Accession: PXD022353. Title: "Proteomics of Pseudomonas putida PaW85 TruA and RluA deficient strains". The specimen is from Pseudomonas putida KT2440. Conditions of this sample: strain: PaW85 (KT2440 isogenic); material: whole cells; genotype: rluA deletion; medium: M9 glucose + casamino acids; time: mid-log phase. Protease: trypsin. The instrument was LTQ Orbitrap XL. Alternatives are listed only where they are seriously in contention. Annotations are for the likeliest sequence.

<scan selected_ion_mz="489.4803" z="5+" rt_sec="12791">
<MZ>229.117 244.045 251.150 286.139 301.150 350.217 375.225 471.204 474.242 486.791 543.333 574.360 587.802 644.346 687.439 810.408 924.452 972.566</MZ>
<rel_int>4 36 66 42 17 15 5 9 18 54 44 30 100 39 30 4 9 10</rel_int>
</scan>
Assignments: 229.117 [int. VE], 251.150 [b2], 286.139 [int. LGD], 350.217 [b3], 375.225 [y3], 474.242 [b8++], 486.791 [y9++], 543.333 [y10++], 574.360 [y5], 587.802 [b10++], 644.346 [b11++], 687.439 [y6], 810.408 [b7], 972.566 [y9]
Ranked matches:
#1 LHVEAPYHLNLALGDLLAKVEK (very strong)
Modified residues: none
Monoisotopic mass: 2442.3635 Da
Precursor error: +0.7 ppm
Share of listed intensity explained: 87%
Backbone bonds with an ion: 11 of 21